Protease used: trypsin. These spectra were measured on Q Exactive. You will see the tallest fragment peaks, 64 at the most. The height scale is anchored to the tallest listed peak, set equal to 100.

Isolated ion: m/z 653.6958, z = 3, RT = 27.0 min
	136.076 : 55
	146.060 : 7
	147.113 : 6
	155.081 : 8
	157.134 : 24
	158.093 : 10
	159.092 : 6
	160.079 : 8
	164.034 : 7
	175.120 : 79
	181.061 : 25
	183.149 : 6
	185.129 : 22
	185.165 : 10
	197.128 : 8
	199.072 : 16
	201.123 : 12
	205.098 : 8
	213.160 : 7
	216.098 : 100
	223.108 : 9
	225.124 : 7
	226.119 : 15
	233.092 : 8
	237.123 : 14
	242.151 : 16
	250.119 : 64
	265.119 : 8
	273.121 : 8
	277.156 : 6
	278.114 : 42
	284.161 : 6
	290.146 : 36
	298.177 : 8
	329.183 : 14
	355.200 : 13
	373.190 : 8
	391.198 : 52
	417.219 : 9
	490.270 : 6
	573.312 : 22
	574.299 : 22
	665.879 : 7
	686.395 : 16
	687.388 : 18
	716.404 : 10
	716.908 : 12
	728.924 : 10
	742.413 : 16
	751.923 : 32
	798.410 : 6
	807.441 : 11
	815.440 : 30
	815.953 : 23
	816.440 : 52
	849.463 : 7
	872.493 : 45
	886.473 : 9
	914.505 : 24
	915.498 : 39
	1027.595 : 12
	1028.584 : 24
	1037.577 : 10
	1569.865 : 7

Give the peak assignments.
216.098 (b2) | 175.120 (y1) | 136.076 (immonium Y) | 872.493 (y15 2+) | 290.146 (y2) | 751.923 (y13 2+) | 815.953 (y14 2+) | 199.072 (b2-NH3) | 742.413 (y6) | 329.183 (b3) | 716.908 (y12 2+ isotope) | 807.441 (y14-NH3 2+) | 716.404 (y12 2+) | 158.093 (y1-NH3) | 1037.577 (y9-NH3) | 273.121 (y2-NH3) | 665.879 (y11 2+)

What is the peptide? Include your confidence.
SQLQATYLGVRPLIEDR
Probability: 99%
Probable co-eluting peptide: NYLVELGVGANR (2+), giving 278.114 (b2) | 391.198 (b3) | 417.219 (y4) | 490.270 (b4) | 573.312 (y6) | 686.395 (y7) | 815.440 (y8) | 914.505 (y9) | 1027.595 (y10)